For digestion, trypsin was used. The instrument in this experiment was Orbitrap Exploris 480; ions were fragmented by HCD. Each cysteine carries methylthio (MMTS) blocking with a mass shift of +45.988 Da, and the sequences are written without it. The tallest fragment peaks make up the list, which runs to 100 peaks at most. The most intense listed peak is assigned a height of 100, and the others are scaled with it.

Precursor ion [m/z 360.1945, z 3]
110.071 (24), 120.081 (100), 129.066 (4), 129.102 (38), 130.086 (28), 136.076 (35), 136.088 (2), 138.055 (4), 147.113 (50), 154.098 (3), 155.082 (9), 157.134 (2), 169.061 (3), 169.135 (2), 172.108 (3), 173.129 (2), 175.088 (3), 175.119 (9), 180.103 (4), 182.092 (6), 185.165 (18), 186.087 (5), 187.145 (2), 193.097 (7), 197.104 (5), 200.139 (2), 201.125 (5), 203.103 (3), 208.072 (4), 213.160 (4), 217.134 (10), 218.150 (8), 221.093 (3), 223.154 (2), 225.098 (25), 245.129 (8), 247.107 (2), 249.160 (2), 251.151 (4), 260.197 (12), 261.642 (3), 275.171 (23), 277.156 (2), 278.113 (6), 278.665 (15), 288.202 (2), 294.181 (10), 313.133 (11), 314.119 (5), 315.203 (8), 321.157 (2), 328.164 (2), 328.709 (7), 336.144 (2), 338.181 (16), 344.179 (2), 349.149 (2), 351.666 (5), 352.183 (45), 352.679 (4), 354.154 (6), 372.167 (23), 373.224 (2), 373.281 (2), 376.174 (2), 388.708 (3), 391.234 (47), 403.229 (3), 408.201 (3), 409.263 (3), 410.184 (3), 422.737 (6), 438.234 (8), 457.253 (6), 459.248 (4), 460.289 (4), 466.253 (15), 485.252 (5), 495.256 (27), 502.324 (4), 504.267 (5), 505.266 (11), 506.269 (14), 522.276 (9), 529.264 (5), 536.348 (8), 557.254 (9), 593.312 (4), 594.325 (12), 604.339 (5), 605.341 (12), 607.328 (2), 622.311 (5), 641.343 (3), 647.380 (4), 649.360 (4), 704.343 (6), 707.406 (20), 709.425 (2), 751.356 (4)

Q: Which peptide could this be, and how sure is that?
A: FSHLVGYGAK (confident, 99%)

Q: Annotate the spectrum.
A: 147.113 y1 | 218.150 y2 | 275.171 y3 | 438.234 y4 | 495.256 y5 | 594.325 y6 | 707.406 y7 | 422.737 y8²⁺ | 466.253 y9²⁺ | 372.167 b3 | 485.252 b4 | 641.343 b6 | 129.102 y1-H2O | 130.086 y1-NH3 | 200.139 y2-H2O | 201.125 y2-NH3 | 457.253 y9-H2O²⁺ | 354.154 b3-H2O | 129.066 internal GA | 185.165 internal LV-CO | 193.097 internal GY-CO | 197.104 internal SH-CO | 213.160 internal LV | 221.093 internal GY | 223.154 internal HL-CO | 225.098 internal SH | 251.151 internal HL | 278.113 internal GYG | 338.181 internal SHL | 349.149 internal GYGA | 110.071 imm(H) | 120.081 imm(F) | 136.076 imm(Y)

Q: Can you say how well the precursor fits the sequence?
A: The theoretical value, m/z 360.1942, yields a relative error of +0.9 ppm.

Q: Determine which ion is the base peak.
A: The signal at m/z 120.081 corresponds to imm(F), namely the immonium ion of phenylalanine.

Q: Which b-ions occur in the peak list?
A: b3, b4 and b6.

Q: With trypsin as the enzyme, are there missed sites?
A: Zero.